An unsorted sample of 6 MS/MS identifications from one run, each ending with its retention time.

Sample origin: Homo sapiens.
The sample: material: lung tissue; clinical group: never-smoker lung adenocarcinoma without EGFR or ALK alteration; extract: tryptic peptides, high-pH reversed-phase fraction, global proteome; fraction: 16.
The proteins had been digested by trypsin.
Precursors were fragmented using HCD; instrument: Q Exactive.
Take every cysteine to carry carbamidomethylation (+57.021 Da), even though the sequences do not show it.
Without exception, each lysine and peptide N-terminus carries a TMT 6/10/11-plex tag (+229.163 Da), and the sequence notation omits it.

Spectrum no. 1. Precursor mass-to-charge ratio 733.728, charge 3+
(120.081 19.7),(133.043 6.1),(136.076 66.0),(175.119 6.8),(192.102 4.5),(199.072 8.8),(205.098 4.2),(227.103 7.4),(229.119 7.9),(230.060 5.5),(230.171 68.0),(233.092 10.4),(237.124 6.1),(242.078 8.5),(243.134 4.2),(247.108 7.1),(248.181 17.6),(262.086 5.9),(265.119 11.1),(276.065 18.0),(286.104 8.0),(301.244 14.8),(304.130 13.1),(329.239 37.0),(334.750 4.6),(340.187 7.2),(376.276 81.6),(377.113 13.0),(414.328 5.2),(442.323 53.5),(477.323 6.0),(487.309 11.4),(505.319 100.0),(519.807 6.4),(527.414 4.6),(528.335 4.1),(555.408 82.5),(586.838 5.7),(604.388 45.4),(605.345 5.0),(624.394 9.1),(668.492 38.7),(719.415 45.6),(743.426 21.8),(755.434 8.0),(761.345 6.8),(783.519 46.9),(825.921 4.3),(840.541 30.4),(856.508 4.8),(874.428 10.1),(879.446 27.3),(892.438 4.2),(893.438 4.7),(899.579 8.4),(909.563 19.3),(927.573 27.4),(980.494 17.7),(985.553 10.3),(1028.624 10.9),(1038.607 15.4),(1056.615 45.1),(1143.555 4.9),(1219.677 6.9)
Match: VILLDGSEYTCDVEK (confidence 0.99)
Annotated peaks: 505.319 (y2) | 555.408 (b3) | 376.276 (y1) | 230.171 (cleaved tag) | 136.076 (Y immonium) | 442.323 (b2) | 783.519 (b5) | 719.415 (y4) | 604.388 (y3) | 1056.615 (b8) | 668.492 (b4) | 329.239 (b1) | 840.541 (b6) | 927.573 (b7) | 879.446 (y5) | 909.563 (b7-H2O) | 276.065 (int(CD)) | 980.494 (y6) | 1038.607 (b8-H2O) | 301.244 (a1) | 377.113 (int(TCD)) | 487.309 (y2-H2O) | 265.119 (int(YT)) | 1028.624 (a8) | 899.579 (a7) | 229.119 (int(LD)) | 247.108 (int(YT-H2O)) | 1219.677 (b9) | 133.043 (C(cam) immonium) | 237.124 (int(YT-CO)) | 262.086 (int(TC)) | 414.328 (a2) | 1143.555 (y7) | 527.414 (a3)
Recorded at 161.2 min

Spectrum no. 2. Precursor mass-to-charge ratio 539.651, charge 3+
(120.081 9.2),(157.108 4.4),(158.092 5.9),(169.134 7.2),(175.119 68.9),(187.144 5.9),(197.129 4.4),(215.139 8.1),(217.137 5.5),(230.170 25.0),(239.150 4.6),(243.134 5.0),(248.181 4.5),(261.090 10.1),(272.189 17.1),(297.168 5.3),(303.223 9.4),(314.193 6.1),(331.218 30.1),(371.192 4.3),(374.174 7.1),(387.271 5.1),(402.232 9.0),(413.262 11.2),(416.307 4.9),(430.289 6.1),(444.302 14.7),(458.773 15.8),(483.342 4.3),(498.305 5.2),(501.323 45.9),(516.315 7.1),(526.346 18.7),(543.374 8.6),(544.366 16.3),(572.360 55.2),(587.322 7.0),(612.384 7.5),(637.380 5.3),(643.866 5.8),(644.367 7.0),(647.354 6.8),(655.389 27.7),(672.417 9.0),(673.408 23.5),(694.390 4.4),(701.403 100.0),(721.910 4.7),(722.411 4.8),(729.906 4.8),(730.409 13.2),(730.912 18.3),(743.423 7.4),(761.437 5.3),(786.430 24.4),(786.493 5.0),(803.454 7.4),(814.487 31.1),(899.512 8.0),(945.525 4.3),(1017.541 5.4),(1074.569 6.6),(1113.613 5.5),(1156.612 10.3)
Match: TIGAELMELVRR (confidence 0.99)
Annotated peaks: 701.403 (b5) | 175.119 (y1) | 572.360 (b4) | 501.323 (b3) | 814.487 (b6) | 331.218 (b1) | 655.389 (y5-NH3) | 230.170 (cleaved tag) | 786.430 (y6-NH3) | 673.408 (a5) | 526.346 (y4-NH3) | 272.189 (y4++) | 544.366 (a4) | 458.773 (y7++) | 444.302 (b2) | 413.262 (y3-NH3) | 1156.612 (y10-NH3) | 261.090 (int(ME)) | 303.223 (a1) | 402.232 (y6++) | 672.417 (y5) | 543.374 (y4) | 215.139 (int(EL-CO)) | 899.512 (y7-NH3) | 803.454 (y6) | 374.174 (int(ELM)) | 587.322 (y10++) | 644.367 (y11++ 13C) | 1074.569 (b8) | 430.289 (y3) | 314.193 (y2-NH3) | 158.092 (y1-NH3) | 643.866 (y11++) | 498.305 (int(ELVR)) | 786.493 (a6) | 243.134 (int(EL)) | 416.307 (a2) | 722.411 (b11++ 13C) | 721.910 (b11++) | 157.108 (y1-H2O) | 945.525 (b7) | 371.192 (int(IGAE))
Recorded at 162.0 min

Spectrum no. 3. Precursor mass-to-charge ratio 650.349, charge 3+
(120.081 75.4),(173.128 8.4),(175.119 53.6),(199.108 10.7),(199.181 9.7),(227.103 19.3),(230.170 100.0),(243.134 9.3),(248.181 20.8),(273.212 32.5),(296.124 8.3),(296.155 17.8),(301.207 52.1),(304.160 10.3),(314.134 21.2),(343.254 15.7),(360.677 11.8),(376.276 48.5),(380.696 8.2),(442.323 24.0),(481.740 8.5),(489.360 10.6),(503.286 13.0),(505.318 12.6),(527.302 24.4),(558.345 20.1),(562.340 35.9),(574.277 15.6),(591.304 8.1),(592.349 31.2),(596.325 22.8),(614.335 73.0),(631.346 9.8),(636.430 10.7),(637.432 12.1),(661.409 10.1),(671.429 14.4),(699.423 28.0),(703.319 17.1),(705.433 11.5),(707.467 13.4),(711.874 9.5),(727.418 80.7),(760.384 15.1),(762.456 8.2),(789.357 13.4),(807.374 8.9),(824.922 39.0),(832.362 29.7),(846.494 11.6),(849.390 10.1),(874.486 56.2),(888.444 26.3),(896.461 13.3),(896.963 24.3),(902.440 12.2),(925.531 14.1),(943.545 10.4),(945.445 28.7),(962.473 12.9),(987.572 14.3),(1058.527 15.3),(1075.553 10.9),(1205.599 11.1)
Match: APESLFLLEEMRER (confidence 0.99)
Annotated peaks: 230.170 (cleaved tag) | 727.418 (b5) | 120.081 (F immonium) | 614.335 (b4) | 874.486 (b6) | 175.119 (y1) | 301.207 (b1) | 824.922 (y13++) | 273.212 (a1) | 832.362 (y6-NH3) | 945.445 (y7-NH3) | 699.423 (a5) | 527.302 (b3) | 596.325 (b4-H2O) | 314.134 (int(PES)) | 227.103 (int(PE)) | 296.155 (y4++) | 703.319 (y5-NH3) | 574.277 (y4-NH3) | 1058.527 (y8-NH3) | 987.572 (b7) | 503.286 (int(FLLE)) | 962.473 (y7) | 360.677 (y5++) | 846.494 (a6) | 1205.599 (y9-NH3) | 1075.553 (y8) | 199.108 (int(PE-CO)) | 304.160 (y2) | 849.390 (y6) | 711.874 (y11++) | 243.134 (int(LE)) | 481.740 (y7++) | 296.124 (int(PES-H2O)) | 591.304 (y4)
Recorded at 158.6 min

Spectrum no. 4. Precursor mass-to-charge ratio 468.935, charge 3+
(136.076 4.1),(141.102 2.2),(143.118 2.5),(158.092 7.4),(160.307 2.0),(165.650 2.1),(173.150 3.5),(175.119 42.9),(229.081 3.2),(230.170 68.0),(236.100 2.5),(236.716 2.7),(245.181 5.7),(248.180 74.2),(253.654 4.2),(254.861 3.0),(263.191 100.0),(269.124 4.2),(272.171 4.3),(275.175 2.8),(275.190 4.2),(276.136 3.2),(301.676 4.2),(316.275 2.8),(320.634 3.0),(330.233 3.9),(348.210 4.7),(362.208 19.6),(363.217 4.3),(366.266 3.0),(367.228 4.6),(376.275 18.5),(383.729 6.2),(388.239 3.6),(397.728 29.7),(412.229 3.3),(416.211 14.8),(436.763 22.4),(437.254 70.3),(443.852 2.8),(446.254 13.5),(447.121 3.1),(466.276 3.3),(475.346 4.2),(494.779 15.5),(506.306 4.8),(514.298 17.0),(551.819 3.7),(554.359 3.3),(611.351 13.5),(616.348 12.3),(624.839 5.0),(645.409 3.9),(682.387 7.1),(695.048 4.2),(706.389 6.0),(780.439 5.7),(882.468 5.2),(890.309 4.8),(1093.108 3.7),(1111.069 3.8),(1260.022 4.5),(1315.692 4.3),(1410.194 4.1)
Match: HRAEAPPLER (confidence 0.99)
Annotated peaks: 230.170 (cleaved tag) | 175.119 (y1) | 397.728 (b5++) | 362.208 (b4++) | 514.298 (y4) | 494.779 (b7++) | 611.351 (y5) | 446.254 (b6++) | 158.092 (y1-NH3) | 682.387 (y6) | 706.389 (b4-NH3) | 882.468 (y8) | 506.306 (b2-NH3) | 367.228 (b1) | 253.654 (b2-NH3++)
Recorded at 66.5 min

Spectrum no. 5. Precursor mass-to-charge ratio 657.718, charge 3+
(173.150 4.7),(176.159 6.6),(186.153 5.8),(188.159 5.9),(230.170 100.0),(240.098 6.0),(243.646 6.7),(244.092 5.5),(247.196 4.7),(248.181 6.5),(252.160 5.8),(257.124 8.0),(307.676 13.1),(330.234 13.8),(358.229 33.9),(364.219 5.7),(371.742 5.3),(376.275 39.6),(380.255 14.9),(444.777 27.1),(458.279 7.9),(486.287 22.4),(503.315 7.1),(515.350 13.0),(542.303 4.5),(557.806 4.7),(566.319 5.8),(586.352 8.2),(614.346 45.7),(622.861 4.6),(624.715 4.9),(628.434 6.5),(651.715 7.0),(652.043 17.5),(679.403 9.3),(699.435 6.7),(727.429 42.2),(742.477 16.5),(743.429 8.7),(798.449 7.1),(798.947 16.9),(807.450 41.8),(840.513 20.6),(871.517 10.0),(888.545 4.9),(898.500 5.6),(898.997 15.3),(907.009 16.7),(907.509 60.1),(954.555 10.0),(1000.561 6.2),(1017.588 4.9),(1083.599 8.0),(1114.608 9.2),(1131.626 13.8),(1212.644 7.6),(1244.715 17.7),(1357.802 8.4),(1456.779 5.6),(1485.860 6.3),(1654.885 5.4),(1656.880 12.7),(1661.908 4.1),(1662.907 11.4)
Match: QQQLLNEENLRK (confidence 0.99)
Annotated peaks: 230.170 (cleaved tag) | 614.346 (b3) | 727.429 (b4) | 376.275 (y1) | 358.229 (b1) | 444.777 (y5++) | 486.287 (b2) | 840.513 (b5) | 1244.715 (y8) | 652.043 (p-NH3+++) | 798.947 (y11-NH3++) | 742.477 (y4-NH3) | 380.255 (y4++) | 1131.626 (y7) | 330.234 (a1) | 515.350 (y2-NH3) | 954.555 (b6) | 871.517 (y5-NH3) | 679.403 (y9++) | 1114.608 (y7-NH3) | 743.429 (y10++) | 1357.802 (y9) | 586.352 (a3) | 1083.599 (b7) | 257.124 (int(QQ)) | 1212.644 (b8) | 651.715 (p-H2O+++) | 699.435 (a4) | 628.434 (y3-NH3) | 1485.860 (y10) | 1000.561 (y6-NH3) | 566.319 (y7++) | 244.092 (int(NE)) | 371.742 (y4-NH3++) | 1017.588 (y6) | 888.545 (y5) | 557.806 (y7-NH3++) | 622.861 (y8++)
Recorded at 116.8 min

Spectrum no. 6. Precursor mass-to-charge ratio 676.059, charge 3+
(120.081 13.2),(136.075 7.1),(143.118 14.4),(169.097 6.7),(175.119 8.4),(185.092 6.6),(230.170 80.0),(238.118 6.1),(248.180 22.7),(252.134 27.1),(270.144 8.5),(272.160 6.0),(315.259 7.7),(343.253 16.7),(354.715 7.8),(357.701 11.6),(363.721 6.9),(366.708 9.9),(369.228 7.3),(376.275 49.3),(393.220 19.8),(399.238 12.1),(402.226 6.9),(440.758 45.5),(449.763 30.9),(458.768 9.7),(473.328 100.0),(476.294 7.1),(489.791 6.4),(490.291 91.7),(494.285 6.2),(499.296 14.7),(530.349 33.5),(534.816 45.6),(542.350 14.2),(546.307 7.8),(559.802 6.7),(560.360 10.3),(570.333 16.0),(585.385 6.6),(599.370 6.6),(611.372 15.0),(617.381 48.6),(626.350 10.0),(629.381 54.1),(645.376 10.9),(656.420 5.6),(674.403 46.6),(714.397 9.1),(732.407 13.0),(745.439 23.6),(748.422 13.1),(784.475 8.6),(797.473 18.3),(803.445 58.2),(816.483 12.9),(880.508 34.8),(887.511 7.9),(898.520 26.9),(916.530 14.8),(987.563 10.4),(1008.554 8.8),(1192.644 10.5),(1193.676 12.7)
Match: LAGASPATVAAAAAGSGPK (confidence 0.99)
Annotated peaks: 473.328 (y2) | 230.170 (cleaved tag) | 629.381 (b5) | 376.275 (y1) | 617.381 (y4) | 674.403 (y5) | 880.508 (b8-H2O) | 530.349 (y3) | 252.134 (int(PAT-H2O)) | 898.520 (b8) | 745.439 (y6) | 797.473 (b7) | 343.253 (b1) | 611.372 (b5-H2O) | 542.350 (b4) | 816.483 (y7) | 270.144 (int(PAT)) | 887.511 (y8) | 315.259 (a1) | 599.370 (y4-H2O) | 272.160 (int(ATV))
Recorded at 144.2 min